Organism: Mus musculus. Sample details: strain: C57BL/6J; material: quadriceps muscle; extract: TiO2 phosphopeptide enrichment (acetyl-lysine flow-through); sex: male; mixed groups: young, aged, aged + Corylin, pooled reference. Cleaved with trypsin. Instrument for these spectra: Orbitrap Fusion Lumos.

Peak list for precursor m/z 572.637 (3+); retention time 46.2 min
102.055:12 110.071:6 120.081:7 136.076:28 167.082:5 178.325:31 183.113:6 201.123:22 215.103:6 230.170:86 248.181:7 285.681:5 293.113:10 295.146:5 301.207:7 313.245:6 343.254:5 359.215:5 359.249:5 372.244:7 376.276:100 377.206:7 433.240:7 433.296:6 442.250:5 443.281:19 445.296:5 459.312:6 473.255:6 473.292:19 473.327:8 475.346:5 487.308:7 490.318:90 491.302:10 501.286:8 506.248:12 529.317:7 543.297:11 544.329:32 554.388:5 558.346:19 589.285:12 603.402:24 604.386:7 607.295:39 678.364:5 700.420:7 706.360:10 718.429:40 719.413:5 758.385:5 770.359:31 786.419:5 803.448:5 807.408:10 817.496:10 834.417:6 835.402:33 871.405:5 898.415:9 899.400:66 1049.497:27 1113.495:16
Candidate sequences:
  (tmt)-M(ox)Q(deam)TYEVDLNK(tmt), probability 0.99
Modifications: a TMT 6/10/11-plex tag on the N-terminus, oxidation on M1, deamidation on Q2 and a TMT 6/10/11-plex tag on K10 | Theoretical neutral mass: 1714.8853 Da | Backbone bonds with an ion: 9 of 9 | Protein's organism: Mus musculus | Measured neutral mass: 1714.889 Da | Order not fixed by the main ion series: none
Marked peaks:
102.055 12 E immonium
110.071 6 unassigned
120.081 7 unassigned
136.076 28 Y immonium
167.082 5 unassigned
178.325 31 unassigned
183.113 6 unassigned
201.123 22 unassigned
215.103 6 int. VD
230.170 86 intact tag
248.181 7 unassigned
285.681 5 unassigned
293.113 10 int. YE
295.146 5 unassigned
301.207 7 unassigned
313.245 6 unassigned
343.254 5 unassigned
359.215 5 unassigned
359.249 5 y1-NH3
372.244 7 unassigned
376.276 100 y1
377.206 7 b1
433.240 7 unassigned
433.296 6 unassigned
442.250 5 b2-CH4SO
443.281 19 unassigned
445.296 5 unassigned
459.312 6 unassigned
473.255 6 unassigned
473.292 19 y2-NH3
473.327 8 unassigned
475.346 5 unassigned
487.308 7 unassigned
490.318 90 y2
491.302 10 unassigned
501.286 8 unassigned
506.248 12 b2
529.317 7 unassigned
543.297 11 b3-CH4SO
544.329 32 unassigned
554.388 5 unassigned
558.346 19 unassigned
589.285 12 b3-H2O
603.402 24 y3
604.386 7 unassigned
607.295 39 b3
678.364 5 unassigned
700.420 7 y4-H2O
706.360 10 b4-CH4SO
718.429 40 y4
719.413 5 unassigned
758.385 5 unassigned
770.359 31 b4
786.419 5 unassigned
803.448 5 unassigned
807.408 10 unassigned
817.496 10 y5
834.417 6 unassigned
835.402 33 b5-CH4SO
871.405 5 a5
898.415 9 unassigned
899.400 66 b5
1049.497 27 b7-CH4SO
1113.495 16 b7